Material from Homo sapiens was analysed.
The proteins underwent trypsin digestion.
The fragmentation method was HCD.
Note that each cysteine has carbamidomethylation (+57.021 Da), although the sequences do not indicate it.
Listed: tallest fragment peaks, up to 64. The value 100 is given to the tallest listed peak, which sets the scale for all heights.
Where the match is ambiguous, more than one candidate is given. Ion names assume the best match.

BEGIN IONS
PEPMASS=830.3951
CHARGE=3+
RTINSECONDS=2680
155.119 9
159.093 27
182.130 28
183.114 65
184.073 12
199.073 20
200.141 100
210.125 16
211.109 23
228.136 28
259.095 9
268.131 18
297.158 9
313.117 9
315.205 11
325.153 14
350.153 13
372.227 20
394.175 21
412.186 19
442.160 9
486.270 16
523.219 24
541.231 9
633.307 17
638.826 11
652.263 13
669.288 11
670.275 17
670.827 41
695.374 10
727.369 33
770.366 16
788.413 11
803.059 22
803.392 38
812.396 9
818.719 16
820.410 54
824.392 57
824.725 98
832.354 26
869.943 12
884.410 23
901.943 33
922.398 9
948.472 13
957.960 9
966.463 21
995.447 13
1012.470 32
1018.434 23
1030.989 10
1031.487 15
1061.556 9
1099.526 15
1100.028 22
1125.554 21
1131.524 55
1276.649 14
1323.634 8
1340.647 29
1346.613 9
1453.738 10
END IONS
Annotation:
315.21  y3
372.23  y4
486.27  y5
633.31  y6
770.37  y7
884.41  y8
1012.47  y9
1125.55  y10
1340.65  y12
670.83  y12^2+
1453.74  y13
727.37  y13^2+
820.41  y14^2+
901.94  y15^2+
966.46  y16^2+
1030.99  y17^2+
1131.52  y20^2+
228.14  b2
948.47  y9-64
995.45  y9-17
1061.56  y10-64
1276.65  y12-64
638.83  y12-64^2+
695.37  y13-64^2+
788.41  y14-64^2+
869.94  y15-64^2+
1099.53  y20-64^2+
210.13  b2-18
211.11  b2-17
268.13  b3-17
325.15  b4-17
412.19  b5-17
541.23  b6-17
669.29  b7-18
670.28  b7-17
832.35  b8-18
1018.43  b9-18
1346.61  b12-18
200.14  a2
824.39  parent-18^3+
824.73  parent-17^3+
259.10  int EE
350.15  int YW
159.09  immonium W
1031.49  y17^2+ M+1
1100.03  y20-64^2+ M+1
Proposed peptide: QVGGSEEYWLSQIQNHM[Oxidation]NGPAK
Probability: 0.99
Elemental formula: C107H161N31O36S; Monoisotopic mass: 2488.1441 Da; Precursor error: +7.8 ppm; Explained intensity: 77%; Source protein: Activity-regulated cytoskeleton-associated protein (ARC, Q7LC44); Residues: 230-251; Taxon: Homo sapiens; Measured neutral mass: 2488.163 Da; Order not fixed by the main ion series: Q1-V2, G3-S5, S11-Q12, P20-K22